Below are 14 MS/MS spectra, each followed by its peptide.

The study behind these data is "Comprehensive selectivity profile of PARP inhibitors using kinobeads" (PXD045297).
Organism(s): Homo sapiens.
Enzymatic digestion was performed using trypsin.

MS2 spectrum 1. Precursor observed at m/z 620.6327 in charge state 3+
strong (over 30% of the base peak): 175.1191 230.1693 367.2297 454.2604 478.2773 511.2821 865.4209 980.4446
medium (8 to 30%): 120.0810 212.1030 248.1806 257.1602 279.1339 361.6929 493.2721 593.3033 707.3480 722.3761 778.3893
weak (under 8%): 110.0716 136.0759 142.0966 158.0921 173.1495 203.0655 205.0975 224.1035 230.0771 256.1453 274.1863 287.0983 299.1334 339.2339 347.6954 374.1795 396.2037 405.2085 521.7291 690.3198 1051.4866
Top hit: [TMT6plex]-HSGPNSADSANDGFVR
Confidence: 99%
Alternative assignments: none close
Interpreted peaks: 110.07 [imm(H)]; 120.08 [imm(F)]; 158.09 [y1-17]; 175.12 [y1]; 203.07 [internal DS]; 205.10 [internal GF]; 212.10 [internal PN]; 230.08 [internal ND]; 230.17 [whole tag]; 256.15 [b3^2]; 257.16 [y2-17]; 274.19 [y2]; 287.10 [internal NDG]; 299.13 [internal PNS]; 339.23 [a1]; 361.69 [b5^2]; 367.23 [b1]; 396.20 [b6-18^2]; 405.21 [b6^2]; 454.26 [b2]; 478.28 [y4]; 493.27 [b3-18]; 511.28 [b3]; 593.30 [y5]; 690.32 [y6-17]; 707.35 [y6]; 722.38 [b5]; 778.39 [y7]; 865.42 [y8]; 980.44 [y9]; 1051.49 [y10]

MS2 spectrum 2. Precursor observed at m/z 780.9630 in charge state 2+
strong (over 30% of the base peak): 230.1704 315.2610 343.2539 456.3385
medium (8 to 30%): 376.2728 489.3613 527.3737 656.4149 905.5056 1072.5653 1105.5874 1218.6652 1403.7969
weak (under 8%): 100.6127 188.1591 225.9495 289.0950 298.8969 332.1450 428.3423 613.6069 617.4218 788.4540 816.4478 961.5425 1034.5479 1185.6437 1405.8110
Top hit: [TMT6plex]-LIAEC[Carbamidomethyl]QQLK[TMT6plex]
Confidence: 99%
Alternative assignments: none close
Interpreted peaks: 230.17 [whole tag]; 289.10 [internal C[Carbamidomethyl]Q]; 315.26 [a1]; 343.25 [b1]; 376.27 [y1]; 428.34 [a2]; 456.34 [b2]; 489.36 [y2]; 527.37 [b3]; 617.42 [y3]; 656.41 [b4]; 788.45 [a5]; 816.45 [b5]; 905.51 [y5]; 1034.55 [y6]; 1072.57 [b7]; 1105.59 [y7]; 1185.64 [b8]; 1218.67 [y8]

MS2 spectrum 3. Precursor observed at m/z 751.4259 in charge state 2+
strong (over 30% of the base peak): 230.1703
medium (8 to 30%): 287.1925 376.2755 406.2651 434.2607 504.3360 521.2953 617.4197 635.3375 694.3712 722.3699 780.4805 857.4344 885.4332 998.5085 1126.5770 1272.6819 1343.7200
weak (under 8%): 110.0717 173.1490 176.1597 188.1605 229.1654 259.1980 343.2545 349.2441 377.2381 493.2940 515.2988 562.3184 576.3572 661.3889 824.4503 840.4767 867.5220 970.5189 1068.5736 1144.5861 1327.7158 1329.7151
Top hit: [TMT6plex]-GFSNSYLQK[TMT6plex]
Confidence: 99%
Alternative assignments: none close
Interpreted peaks: 230.17 [whole tag]; 259.20 [a1]; 287.19 [b1]; 376.28 [y1]; 406.27 [a2]; 434.26 [b2]; 493.29 [a3]; 504.34 [y2]; 521.30 [b3]; 617.42 [y3]; 635.34 [b4]; 694.37 [a5]; 722.37 [b5]; 780.48 [y4]; 857.43 [a6]; 867.52 [y5]; 885.43 [b6]; 970.52 [a7]; 998.51 [b7]; 1126.58 [b8]

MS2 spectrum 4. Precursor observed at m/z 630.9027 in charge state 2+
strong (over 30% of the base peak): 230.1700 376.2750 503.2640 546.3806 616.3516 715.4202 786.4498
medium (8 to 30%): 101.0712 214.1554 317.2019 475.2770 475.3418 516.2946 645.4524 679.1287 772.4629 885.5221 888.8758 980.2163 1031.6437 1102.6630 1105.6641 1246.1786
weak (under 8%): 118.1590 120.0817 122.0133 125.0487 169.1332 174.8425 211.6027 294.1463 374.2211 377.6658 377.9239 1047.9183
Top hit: [TMT6plex]-SGELVAVK[TMT6plex]
Confidence: 99%
Alternative assignments: none close
Interpreted peaks: 230.17 [whole tag]; 317.20 [b1]; 374.22 [b2]; 376.28 [y1]; 475.28 [a3]; 475.34 [y2]; 503.26 [b3]; 546.38 [y3]; 616.35 [b4]; 645.45 [y4]; 715.42 [b5]; 786.45 [b6]; 885.52 [b7]

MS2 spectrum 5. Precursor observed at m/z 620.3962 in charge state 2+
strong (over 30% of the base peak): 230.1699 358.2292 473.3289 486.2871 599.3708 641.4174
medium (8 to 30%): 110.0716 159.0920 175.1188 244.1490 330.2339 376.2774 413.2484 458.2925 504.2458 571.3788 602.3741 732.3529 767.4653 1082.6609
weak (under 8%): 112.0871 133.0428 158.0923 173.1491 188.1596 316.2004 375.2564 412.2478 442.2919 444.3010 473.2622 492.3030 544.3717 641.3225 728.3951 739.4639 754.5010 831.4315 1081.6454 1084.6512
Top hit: [TMT6plex]-QQLPAPK[TMT6plex]
Confidence: 99%
Alternative assignments: none close
Interpreted peaks: 230.17 [whole tag]; 330.23 [a1]; 358.23 [b1]; 376.28 [y1]; 458.29 [a2]; 473.33 [y2]; 486.29 [b2]; 544.37 [y3]; 571.38 [a3]; 599.37 [b3]; 641.42 [y4]; 739.46 [a5]; 754.50 [y5]; 767.47 [b5]

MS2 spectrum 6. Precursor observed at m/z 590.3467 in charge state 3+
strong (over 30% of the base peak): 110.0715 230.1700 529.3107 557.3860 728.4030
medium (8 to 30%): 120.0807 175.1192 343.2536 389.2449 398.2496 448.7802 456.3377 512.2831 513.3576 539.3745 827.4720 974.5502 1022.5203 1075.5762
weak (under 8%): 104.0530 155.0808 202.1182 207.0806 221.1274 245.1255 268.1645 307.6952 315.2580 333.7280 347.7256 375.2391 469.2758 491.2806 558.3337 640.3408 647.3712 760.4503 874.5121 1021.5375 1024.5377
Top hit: [TMT6plex]-LLTHTFVAQPGLSR
Confidence: 99%
Alternative assignments: none close
Interpreted peaks: 110.07 [imm(H)]; 120.08 [imm(F)]; 155.08 [internal PG]; 175.12 [y1]; 230.17 [whole tag]; 245.13 [y2-17]; 268.16 [internal PGL]; 315.26 [a1]; 343.25 [b1]; 347.73 [b4^2]; 375.24 [y3]; 389.24 [b5-18^2]; 398.25 [b5^2]; 456.34 [b2]; 512.28 [y5-17]; 529.31 [y5]; 539.37 [b3-18]; 557.39 [b3]; 640.34 [y6-17]; 728.40 [y7]; 827.47 [y8]; 974.55 [y9]

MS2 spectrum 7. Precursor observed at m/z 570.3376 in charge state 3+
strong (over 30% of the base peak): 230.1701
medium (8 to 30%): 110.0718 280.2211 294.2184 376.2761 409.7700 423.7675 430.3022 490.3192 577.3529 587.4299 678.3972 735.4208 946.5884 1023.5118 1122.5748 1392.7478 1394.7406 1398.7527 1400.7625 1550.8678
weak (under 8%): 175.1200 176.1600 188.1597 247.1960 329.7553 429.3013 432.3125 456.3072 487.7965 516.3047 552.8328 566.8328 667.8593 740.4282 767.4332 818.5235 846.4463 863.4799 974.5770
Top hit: [TMT6plex]-K[TMT6plex]VC[Carbamidomethyl]QGTSNK[TMT6plex]
Confidence: 99%
Alternative assignments: none close
Interpreted peaks: 230.17 [whole tag]; 294.22 [b1^2]; 376.28 [y1]; 423.77 [b3^2]; 487.80 [b4^2]; 490.32 [y2]; 516.30 [b5^2]; 566.83 [b6^2]; 577.35 [y3]; 587.43 [b1]; 678.40 [y4]; 735.42 [y5]; 846.45 [y6-17]; 863.48 [y6]; 946.59 [a4]; 974.58 [b4]; 1023.51 [y7]; 1122.57 [y8]

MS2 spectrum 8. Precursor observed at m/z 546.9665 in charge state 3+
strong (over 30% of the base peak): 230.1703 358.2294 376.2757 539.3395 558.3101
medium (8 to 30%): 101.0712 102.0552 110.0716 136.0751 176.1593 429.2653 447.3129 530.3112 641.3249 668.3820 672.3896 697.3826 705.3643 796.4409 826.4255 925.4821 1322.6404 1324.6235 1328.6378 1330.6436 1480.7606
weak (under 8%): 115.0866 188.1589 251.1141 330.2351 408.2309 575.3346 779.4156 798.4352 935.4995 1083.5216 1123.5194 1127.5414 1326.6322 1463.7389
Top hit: [TMT6plex]-QAEREQEYK[TMT6plex]
Confidence: 99%
Alternative assignments: none close
Interpreted peaks: 101.07 [imm(Q)]; 102.06 [imm(E)]; 136.08 [imm(Y)]; 230.17 [whole tag]; 330.24 [a1]; 358.23 [b1]; 376.28 [y1]; 429.27 [b2]; 530.31 [a3]; 539.34 [y2]; 558.31 [b3]; 668.38 [y3]; 697.38 [b4-17]; 779.42 [y4-17]; 796.44 [y4]; 826.43 [b5-17]; 925.48 [y5]; 1083.52 [b7-17]

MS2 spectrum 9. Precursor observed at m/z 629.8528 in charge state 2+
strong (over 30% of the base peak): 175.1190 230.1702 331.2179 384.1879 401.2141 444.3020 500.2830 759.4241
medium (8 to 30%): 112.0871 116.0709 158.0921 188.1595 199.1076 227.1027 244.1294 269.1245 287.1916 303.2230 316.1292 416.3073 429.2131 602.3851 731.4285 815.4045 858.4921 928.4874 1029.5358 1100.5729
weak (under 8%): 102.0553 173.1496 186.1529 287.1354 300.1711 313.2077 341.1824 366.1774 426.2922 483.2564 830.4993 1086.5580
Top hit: [TMT6plex]-TIWEVPER
Confidence: 95%
Alternative assignments: none close
Interpreted peaks: 102.06 [imm(E)]; 112.09 [imm(R-17)]; 158.09 [y1-17]; 175.12 [y1]; 199.11 [internal PE-28]; 227.10 [internal PE]; 230.17 [whole tag]; 287.14 [y2-17]; 300.17 [internal IW]; 303.22 [a1]; 316.13 [internal WE]; 331.22 [b1]; 384.19 [y3-17]; 401.21 [y3]; 416.31 [a2]; 426.29 [b2-18]; 429.21 [internal IWE]; 444.30 [b2]; 483.26 [y4-17]; 500.28 [y4]; 602.39 [a3]; 731.43 [a4]; 759.42 [b4]; 815.40 [y6]; 830.50 [a5]; 858.49 [b5]; 928.49 [y7]

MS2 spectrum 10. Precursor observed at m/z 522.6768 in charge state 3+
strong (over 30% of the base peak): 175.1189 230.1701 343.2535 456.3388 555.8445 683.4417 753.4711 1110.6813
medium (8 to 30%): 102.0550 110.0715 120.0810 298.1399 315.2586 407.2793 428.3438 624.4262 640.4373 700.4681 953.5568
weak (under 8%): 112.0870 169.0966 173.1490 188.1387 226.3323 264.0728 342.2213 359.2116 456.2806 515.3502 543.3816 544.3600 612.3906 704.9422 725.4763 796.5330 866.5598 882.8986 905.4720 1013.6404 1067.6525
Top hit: [TMT6plex]-LLPAELPAK[TMT6plex]R
Confidence: 99%
Alternative assignments: none close
Interpreted peaks: 102.06 [imm(E)]; 112.09 [imm(R-17)]; 169.10 [internal PA]; 175.12 [y1]; 230.17 [whole tag]; 298.14 [internal PAE]; 315.26 [a1]; 342.22 [y4-17^2]; 343.25 [b1]; 407.28 [y5^2]; 428.34 [a2]; 456.34 [b2]; 515.35 [y2-17]; 555.84 [y8^2]; 612.39 [y9^2]; 624.43 [b4]; 683.44 [y4-17]; 700.47 [y4]; 725.48 [a5]; 753.47 [b5]; 796.53 [y5-17]; 866.56 [b6]; 1013.64 [y7]; 1110.68 [y8]

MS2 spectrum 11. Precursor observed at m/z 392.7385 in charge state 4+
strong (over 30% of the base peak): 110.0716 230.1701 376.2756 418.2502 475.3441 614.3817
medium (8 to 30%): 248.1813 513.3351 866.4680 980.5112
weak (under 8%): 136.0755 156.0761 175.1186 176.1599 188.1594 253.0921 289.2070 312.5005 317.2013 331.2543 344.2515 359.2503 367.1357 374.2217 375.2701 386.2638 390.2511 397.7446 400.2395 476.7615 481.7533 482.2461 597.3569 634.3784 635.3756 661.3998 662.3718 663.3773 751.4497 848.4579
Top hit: [TMT6plex]-RLDHDNIVK[TMT6plex]
Confidence: 99%
Alternative assignments: none close
Interpreted peaks: 110.07 [imm(H)]; 230.17 [whole tag]; 253.09 [internal DH]; 359.25 [y1-17]; 367.14 [internal HDN]; 376.28 [y1]; 475.34 [y2]; 481.75 [b6-18^2]; 482.25 [b6-17^2]; 597.36 [b3-17]; 614.38 [b3]; 848.46 [b5-18]; 866.47 [b5]; 980.51 [b6]

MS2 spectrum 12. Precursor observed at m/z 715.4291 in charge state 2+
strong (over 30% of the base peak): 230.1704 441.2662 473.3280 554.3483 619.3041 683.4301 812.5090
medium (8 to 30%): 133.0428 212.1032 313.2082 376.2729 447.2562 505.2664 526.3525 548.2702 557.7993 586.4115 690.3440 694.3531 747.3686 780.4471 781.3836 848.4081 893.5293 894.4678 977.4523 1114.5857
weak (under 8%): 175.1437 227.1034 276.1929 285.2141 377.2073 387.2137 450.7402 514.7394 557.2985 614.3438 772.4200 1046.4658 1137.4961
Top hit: [TMT6plex]-M[Oxidation]QLPELPK[TMT6plex]
Confidence: 99%
Alternative assignments: none close
Interpreted peaks: 230.17 [whole tag]; 376.27 [y1]; 377.21 [b1]; 441.27 [b2-64]; 473.33 [y2]; 505.27 [b2]; 554.35 [b3-64]; 586.41 [y3]; 683.43 [precursor-64^2]; 780.45 [b5-64]; 812.51 [y5]; 893.53 [b6-64]

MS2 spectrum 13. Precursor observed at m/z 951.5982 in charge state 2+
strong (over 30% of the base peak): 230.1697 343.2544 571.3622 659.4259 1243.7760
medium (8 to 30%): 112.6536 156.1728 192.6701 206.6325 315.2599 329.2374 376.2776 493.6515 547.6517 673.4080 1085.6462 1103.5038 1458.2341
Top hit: [TMT6plex]-LIDTVK[TMT6plex]DPVSK[TMT6plex]
Confidence: 90%
Alternative assignments: none close
Interpreted peaks: 230.17 [whole tag]; 315.26 [a1]; 343.25 [b1]; 376.28 [y1]; 571.36 [b3]; 659.43 [y4]; 673.41 [internal DTVK[TMT6plex]]; 1243.78 [b7]

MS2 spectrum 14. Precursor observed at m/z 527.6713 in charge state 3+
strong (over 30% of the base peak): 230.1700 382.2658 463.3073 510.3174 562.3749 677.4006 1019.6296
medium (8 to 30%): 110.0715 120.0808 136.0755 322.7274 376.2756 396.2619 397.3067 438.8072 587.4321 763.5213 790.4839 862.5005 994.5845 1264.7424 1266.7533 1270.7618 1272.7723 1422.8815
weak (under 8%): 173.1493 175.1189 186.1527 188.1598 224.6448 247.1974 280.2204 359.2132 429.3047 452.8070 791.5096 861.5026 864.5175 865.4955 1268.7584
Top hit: [TMT6plex]-K[TMT6plex]GFIDVSK[TMT6plex]
Confidence: 99%
Alternative assignments: none close
Interpreted peaks: 120.08 [imm(F)]; 230.17 [whole tag]; 322.73 [b2^2]; 376.28 [y1]; 396.26 [b3^2]; 452.81 [b4^2]; 463.31 [y2]; 510.32 [b5^2]; 562.37 [y3]; 587.43 [b1]; 677.40 [y4]; 763.52 [a3]; 790.48 [y5]; 791.51 [b3]; 994.58 [y7]; 1019.63 [b5]